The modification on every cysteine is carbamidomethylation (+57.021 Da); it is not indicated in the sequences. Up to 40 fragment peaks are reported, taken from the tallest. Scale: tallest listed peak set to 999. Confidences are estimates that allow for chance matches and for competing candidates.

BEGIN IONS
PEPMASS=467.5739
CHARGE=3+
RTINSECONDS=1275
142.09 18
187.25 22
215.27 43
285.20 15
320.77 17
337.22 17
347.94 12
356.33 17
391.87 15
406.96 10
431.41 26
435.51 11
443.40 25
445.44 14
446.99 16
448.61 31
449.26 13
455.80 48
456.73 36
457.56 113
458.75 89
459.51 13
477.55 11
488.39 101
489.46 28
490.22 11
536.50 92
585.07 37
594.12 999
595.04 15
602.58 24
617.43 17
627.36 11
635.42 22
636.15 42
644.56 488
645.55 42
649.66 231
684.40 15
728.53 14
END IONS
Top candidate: ITDGRGGAGQGQQR
Probability correct: 0.90
Mods: none
Error: +5.9 ppm
Matched intensity: 70%
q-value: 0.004
Species: Rhizobium leguminosarum
Observed mass: 1399.700 Da
Residues whose order the peaks leave open: G4-Q10, Q12-R14
Fragment ions: a2 at 187.25, b2 at 215.27, y3 at 431.41, b10^2 at 457.56, y4 at 488.39, y4 iso1 at 489.46, y11^2 at 536.50, y12-H2O^2 at 585.07, y12^2 at 594.12, y13-H2O^2 at 635.42, y13^2 at 644.56

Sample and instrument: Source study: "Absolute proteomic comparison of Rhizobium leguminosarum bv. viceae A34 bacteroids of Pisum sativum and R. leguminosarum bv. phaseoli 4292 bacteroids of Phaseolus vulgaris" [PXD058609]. Recorded for this sample: material: root nodule bacteroids. Proteolysis: trypsin. Measured on LTQ Orbitrap (CID). Expect fragment mass errors of up to 0.5 m/z.